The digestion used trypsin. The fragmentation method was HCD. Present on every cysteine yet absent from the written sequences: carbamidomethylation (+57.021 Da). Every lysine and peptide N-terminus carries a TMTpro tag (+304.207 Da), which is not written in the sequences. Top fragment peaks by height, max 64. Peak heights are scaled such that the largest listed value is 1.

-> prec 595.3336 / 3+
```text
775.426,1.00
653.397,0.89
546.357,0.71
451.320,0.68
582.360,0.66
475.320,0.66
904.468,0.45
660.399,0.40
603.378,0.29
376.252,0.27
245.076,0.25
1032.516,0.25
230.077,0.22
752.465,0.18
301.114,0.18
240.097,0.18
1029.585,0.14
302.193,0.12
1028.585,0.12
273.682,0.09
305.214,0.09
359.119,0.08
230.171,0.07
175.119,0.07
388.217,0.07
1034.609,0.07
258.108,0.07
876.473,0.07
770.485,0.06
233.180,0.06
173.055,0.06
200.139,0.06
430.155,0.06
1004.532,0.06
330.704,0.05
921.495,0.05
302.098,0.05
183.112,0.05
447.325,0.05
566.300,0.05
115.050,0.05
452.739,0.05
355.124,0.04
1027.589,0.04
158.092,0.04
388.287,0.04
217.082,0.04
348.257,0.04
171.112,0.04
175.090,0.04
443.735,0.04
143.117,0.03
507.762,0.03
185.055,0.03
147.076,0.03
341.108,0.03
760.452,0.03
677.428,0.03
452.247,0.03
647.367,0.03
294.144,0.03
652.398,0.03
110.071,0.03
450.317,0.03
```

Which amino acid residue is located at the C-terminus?
Lysine, written K.

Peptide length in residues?
The peptide has 12 residues.

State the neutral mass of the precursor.
1782.979 Da, the result of (m/z minus 1.00728) times 3.

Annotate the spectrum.
451.320 (y1 +K), 582.360 (y2 +M), 653.397 (y3 +A), 752.465 (y4 +V), 376.252 (b1 +A), 475.320 (b2 +V), 546.357 (b3 +A), 603.378 (b4 +G), 660.399 (b5 +G), 775.426 (b6 +D), 904.468 (b7 +E), 348.257 (a1), 447.325 (a2), 876.473 (a7), 115.050 (internal GG), 143.117 (internal VA-28), 171.112 (internal VA), 173.055 (internal GD), 217.082 (internal DE-28), 230.077 (internal GGD), 240.097 (internal EQ-18), 245.076 (internal DE), 258.108 (internal EQ), 301.114 (internal AGGD), 302.098 (internal GDE), 359.119 (internal GGDE), 430.155 (internal GDEQ), 305.214 (intact tag)

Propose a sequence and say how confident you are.
* AVAGGDEQVAMK	0.99

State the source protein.
RanBP-type and C3HC4-type zinc finger-containing protein 1 (RBCK1, Q9BYM8), residues 18 to 29.